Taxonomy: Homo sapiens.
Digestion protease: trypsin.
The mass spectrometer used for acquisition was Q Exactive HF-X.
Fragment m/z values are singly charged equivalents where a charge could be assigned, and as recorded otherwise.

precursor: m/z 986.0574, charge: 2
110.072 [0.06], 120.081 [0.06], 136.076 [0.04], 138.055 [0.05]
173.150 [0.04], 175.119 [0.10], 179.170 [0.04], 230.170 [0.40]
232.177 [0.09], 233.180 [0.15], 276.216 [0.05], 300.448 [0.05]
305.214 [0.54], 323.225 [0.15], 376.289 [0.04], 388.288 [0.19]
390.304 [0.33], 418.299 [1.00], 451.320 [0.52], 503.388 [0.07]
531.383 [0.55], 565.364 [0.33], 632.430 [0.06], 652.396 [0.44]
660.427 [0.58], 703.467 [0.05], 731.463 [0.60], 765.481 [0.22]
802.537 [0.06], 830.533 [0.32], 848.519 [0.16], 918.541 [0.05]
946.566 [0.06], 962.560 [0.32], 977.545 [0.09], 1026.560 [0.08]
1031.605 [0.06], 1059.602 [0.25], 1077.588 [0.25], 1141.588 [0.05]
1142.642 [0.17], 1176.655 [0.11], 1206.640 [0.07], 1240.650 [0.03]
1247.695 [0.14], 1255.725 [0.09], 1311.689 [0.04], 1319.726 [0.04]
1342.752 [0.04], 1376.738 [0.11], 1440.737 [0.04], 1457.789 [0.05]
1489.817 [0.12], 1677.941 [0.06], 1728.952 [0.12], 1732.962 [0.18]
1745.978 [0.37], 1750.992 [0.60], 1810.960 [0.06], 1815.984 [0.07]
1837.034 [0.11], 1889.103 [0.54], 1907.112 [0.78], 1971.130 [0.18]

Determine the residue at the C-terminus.
Lysine [K].

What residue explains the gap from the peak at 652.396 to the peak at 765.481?
The gap equals 113.085 and corresponds to leucine or isoleucine (L/I), which has a residue mass of 113.084.

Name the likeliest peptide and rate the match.
(+304.21)-LIEAVDNM(+15.99)LSNK(+304.21)
Estimated confidence: high

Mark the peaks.
y1 (451.320), y2 (565.364), y3 (652.396), y4 (765.481), y6 (1026.560), y7 (1141.588), y8 (1240.650), y9 (1311.689), y10 (1440.737), b1 (418.299), b2 (531.383), b3 (660.427), b4 (731.463), b5 (830.533), b7 (1059.602), b8 (1206.640), b9 (1319.726), y5-CH4SO (848.519), y6-CH4SO (962.560), y7-CH4SO (1077.588), y8-CH4SO (1176.655), y9-CH4SO (1247.695), y10-CH4SO (1376.738), y11-CH4SO (1489.817), b8-CH4SO (1142.642), b9-CH4SO (1255.725), b10-CH4SO (1342.752), a1 (390.304), a2 (503.388), a3 (632.430), a4 (703.467), a5 (802.537), a7 (1031.605), parent-NH3++ (977.545), cleaved tag (305.214)